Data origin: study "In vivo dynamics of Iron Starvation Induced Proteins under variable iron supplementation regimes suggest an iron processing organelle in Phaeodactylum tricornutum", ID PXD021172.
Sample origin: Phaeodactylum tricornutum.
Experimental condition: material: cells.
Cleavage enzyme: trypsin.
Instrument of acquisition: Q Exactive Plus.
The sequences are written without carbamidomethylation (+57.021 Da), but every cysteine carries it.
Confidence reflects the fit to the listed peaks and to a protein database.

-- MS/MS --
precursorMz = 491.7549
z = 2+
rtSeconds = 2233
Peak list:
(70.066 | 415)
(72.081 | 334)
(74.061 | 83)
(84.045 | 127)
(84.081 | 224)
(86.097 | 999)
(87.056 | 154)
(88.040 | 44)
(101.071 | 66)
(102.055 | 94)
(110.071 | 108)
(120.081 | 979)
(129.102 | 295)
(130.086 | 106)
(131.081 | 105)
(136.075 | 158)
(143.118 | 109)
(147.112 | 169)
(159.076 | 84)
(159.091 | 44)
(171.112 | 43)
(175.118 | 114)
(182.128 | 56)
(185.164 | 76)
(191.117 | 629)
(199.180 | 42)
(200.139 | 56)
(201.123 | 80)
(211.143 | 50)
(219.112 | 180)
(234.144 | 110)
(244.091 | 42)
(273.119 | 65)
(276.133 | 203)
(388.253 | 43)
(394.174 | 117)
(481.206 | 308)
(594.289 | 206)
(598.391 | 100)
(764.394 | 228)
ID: AFGLISCSK
How sure: 99%
Other contenders: none found
PTMs: only the fixed ones | Formula: C43H71N11O13S | Theoretical neutral mass: 981.4954 Da | Error: -0.1 ppm | Explained intensity: 67% | Protein: Uncharacterized protein (PHATRDRAFT_47667, B7G4H1) | Species: Phaeodactylum tricornutum | Observed mass: 981.495 Da | Order not fixed by the main ion series: A1-F2
Fragment matches:
84.081 imm K-NH3
86.097 imm L/I
120.081 imm F
129.102 y1-H2O+
130.086 y1-NH3+
143.118 int GL-CO
147.112 y1+
171.112 int GL
191.117 a2+
201.123 int IS
219.112 b2+
234.144 y2+
276.133 b3+
394.174 y3+
481.206 y4+
594.289 y5+
764.394 y7+